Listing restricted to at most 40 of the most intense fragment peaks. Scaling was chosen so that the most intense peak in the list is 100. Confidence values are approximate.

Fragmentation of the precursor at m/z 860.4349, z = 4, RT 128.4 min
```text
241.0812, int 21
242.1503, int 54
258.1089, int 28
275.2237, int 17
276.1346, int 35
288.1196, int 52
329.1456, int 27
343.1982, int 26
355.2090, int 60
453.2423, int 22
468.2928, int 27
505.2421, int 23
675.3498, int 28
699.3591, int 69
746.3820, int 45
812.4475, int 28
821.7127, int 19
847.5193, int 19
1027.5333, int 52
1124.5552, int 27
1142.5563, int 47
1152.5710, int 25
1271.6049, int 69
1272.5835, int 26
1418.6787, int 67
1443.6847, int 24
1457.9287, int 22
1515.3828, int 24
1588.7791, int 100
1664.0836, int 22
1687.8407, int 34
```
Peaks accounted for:
1027.5333  y9
1142.5563  y10
699.3591  b6
1124.5552  y10-18
1687.8407  y15-18
1418.6787  y26-17^2
1271.6049  b23-17^2
343.1982  a3
Peptide call: ELQSQISDTSVVLSMDNSR[Label:13C(6)]SLDM[Oxidation]DSIIAEVK[Label:13C(6)]
Chance of being right: 0.55
Measured neutral mass: 3437.710 Da

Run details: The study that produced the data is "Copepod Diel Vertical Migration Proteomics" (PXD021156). The specimen is from Pleuromamma xiphias. Experimental condition: material: whole body (single copepod); setting: open ocean, subtropical Atlantic, plankton tow. Cleavage enzyme: trypsin. Data were collected with HCD fragmentation on Q Exactive.